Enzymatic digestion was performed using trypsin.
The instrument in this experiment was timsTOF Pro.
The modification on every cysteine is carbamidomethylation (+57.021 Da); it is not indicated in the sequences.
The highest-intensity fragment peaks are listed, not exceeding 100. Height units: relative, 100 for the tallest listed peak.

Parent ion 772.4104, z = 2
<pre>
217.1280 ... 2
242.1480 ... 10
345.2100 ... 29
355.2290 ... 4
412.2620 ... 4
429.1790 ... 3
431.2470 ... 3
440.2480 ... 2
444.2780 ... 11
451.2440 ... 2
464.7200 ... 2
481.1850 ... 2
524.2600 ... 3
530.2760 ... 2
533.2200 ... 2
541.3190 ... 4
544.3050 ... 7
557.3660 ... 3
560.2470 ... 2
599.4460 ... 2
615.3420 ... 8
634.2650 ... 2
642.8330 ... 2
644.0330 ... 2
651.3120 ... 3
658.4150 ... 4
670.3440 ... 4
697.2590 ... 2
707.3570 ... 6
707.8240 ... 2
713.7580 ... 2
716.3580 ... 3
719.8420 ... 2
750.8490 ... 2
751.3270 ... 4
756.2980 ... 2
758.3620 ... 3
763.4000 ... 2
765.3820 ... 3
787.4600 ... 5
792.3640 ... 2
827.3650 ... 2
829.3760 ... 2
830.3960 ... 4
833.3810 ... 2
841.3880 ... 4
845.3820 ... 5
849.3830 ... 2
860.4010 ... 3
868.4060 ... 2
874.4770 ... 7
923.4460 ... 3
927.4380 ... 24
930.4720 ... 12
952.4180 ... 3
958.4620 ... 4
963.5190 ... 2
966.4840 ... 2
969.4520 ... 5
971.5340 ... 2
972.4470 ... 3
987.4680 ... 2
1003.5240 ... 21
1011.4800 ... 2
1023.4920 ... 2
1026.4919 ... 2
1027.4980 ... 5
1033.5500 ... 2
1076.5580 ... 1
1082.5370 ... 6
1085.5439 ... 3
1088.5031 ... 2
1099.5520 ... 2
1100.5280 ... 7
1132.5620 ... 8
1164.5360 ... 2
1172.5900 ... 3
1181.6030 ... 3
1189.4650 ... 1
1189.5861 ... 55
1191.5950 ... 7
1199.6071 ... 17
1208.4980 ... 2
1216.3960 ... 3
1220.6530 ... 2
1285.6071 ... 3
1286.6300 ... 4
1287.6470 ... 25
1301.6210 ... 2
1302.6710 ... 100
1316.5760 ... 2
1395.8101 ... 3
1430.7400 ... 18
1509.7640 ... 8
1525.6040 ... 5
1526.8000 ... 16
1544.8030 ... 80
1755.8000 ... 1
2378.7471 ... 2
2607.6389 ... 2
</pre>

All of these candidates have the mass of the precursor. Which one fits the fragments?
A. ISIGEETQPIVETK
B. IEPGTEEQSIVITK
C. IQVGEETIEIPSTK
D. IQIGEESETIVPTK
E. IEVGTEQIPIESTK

Final answer: D, IQIGEESETIVPTK.

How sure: very high
Peak annotations: 242.1480 -> b2, 345.2100 -> y3, 355.2290 -> b3, 412.2620 -> b4, 444.2780 -> y4, 524.2600 -> b5-NH3, 557.3660 -> y5, 642.8330 -> y12-H2O++, 658.4150 -> y6, 670.3440 -> b6, 707.3570 -> y13-NH3++, 763.4000 -> parent-H2O++, 787.4600 -> y7, 868.4060 -> b8-H2O, 874.4770 -> y8, 969.4520 -> b9-H2O, 987.4680 -> b9, 1003.5240 -> y9, 1082.5370 -> b10-H2O, 1100.5280 -> b10, 1132.5620 -> y10, 1172.5900 -> y11-NH3, 1181.6030 -> b11-H2O, 1189.5861 -> y11, 1199.6071 -> b11, 1302.6710 -> y12, 1430.7400 -> y13